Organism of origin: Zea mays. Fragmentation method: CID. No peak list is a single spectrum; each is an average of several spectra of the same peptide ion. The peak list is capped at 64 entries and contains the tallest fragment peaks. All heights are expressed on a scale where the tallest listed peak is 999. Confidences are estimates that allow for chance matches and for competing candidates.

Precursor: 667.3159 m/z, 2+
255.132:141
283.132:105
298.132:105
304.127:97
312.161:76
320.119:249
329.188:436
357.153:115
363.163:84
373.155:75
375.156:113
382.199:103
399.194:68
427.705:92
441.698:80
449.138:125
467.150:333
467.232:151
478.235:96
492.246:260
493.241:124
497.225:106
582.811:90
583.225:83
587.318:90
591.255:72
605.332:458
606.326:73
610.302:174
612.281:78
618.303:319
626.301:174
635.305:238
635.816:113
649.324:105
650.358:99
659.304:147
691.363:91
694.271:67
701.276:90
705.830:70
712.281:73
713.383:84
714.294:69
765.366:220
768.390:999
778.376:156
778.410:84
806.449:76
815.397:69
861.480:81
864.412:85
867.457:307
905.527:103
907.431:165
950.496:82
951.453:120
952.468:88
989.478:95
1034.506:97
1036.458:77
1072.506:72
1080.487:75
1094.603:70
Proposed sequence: FDGM[Oxidation]VYLYPGR, 99%
Mods: oxidation on M4
Molecular formula: C62H88N14O17S
Calculated monoisotopic mass: 1332.6173 Da
Order taken from the database: F1-G3, P9-R11
Fragment matches:
m/z 329.188: y3
m/z 492.246: y4
m/z 605.332: y5
m/z 768.390: y6
m/z 867.457: y7
m/z 320.119: b3
m/z 467.150: b4
m/z 312.161: y3-17
m/z 950.496: y8-64
m/z 449.138: b4-18
m/z 635.305: prec-64(2+)
m/z 304.127: internal GM[Oxidation]V
m/z 493.241: y4 isotope
m/z 606.326: y5 isotope
m/z 635.816: prec-64(2+) isotope